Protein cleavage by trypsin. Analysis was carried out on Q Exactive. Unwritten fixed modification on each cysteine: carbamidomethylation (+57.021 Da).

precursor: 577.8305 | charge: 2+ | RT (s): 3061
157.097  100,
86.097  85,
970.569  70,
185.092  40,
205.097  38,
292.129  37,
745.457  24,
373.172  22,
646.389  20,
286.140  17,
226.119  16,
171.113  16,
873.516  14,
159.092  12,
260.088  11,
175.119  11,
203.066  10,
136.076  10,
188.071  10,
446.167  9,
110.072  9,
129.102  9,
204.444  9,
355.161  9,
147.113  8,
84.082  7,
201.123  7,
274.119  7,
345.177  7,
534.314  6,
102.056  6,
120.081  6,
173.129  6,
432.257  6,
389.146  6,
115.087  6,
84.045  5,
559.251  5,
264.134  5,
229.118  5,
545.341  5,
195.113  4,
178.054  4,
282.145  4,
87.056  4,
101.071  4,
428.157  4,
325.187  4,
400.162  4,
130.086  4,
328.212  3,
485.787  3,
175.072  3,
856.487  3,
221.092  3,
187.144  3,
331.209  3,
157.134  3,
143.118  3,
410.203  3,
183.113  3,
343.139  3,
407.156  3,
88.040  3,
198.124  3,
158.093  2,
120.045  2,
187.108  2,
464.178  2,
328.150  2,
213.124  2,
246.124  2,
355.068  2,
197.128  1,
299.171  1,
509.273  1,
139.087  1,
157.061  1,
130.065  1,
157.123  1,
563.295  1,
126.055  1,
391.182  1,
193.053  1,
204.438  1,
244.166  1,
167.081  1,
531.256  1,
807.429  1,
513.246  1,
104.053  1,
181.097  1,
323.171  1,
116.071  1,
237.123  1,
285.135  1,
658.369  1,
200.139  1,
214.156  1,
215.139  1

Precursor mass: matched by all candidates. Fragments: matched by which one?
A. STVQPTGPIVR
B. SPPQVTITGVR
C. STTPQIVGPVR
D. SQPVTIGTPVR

B

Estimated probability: 99%
What each peak is: Q-NH3 immonium (84.045); L/I immonium (86.097); Q immonium (101.071); a2 (157.097); y1-NH3 (158.093); b2-H2O (167.081); internal VT-CO (173.129); y1 (175.119); internal VT-H2O (183.113); b2 (185.092); internal TI-CO (187.144); internal PP (195.113); internal TI-H2O (197.128); internal PQ-CO (198.124); internal VT (201.123); internal TI (215.139); internal PQ (226.119); b3-H2O (264.134); b3 (282.145); internal PPQ (323.171); internal PQV (325.187); y3 (331.209); b4 (410.203); y4 (432.257); y9(2+) (485.787); b5 (509.273); y10(2+) (534.314); y5 (545.341); y6 (646.389); y7 (745.457); b8-NH3 (807.429); y8-NH3 (856.487); y8 (873.516); y9 (970.569)